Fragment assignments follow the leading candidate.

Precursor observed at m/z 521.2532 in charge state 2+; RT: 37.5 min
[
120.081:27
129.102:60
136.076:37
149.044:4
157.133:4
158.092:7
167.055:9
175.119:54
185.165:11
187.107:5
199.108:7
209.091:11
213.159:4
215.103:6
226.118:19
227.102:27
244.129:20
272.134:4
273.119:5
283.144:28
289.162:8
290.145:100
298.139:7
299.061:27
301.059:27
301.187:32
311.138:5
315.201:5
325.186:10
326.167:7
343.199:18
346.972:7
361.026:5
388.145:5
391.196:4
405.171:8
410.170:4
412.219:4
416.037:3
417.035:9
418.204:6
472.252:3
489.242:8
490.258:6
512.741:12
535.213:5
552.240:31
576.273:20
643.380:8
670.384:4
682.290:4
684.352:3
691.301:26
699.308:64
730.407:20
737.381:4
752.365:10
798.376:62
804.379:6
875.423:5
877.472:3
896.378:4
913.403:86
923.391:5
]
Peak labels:
y_1 +R 175.119
y_2 +D 290.145
y_3 +D 405.171
y_4 +F 552.240
y_5 +F 699.308
y_6 +V 798.376
y_7 +D 913.403
b_2 +KD 244.129
b_3 +V 343.199
b_6 +FFD 752.365
y_1-NH3 158.092
y_2-H2O 272.134
y_2-NH3 273.119
y_3-NH3 388.145
y_4-NH3 535.213
y_7-NH3 896.378
b_2-H2O 226.118
b_2-NH3 227.102
b_3-H2O 325.186
b_3-NH3 326.167
b_4-H2O 472.252
a_3 315.201
prec-NH3^2 512.741
internal-DV-CO 187.107
internal-DV 215.103
internal-FFD 410.170
immonium F 120.081
Interpretation: KDVFFDDR (99%)
Mods: none
Monoisotopic mass: 1040.4927 Da
Precursor error: -0.8 ppm
Share of listed intensity explained: 58%
Cleavages seen: 7 of 7
From protein: FAD-dependent oxidoreductase domain-containing protein 2 (FOXRED2, Q8IWF2)
Organism: Homo sapiens
Measured neutral mass: 1040.492 Da
Residues the ladder does not order: none

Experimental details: Sample organism: Homo sapiens. Fragmentation by HCD.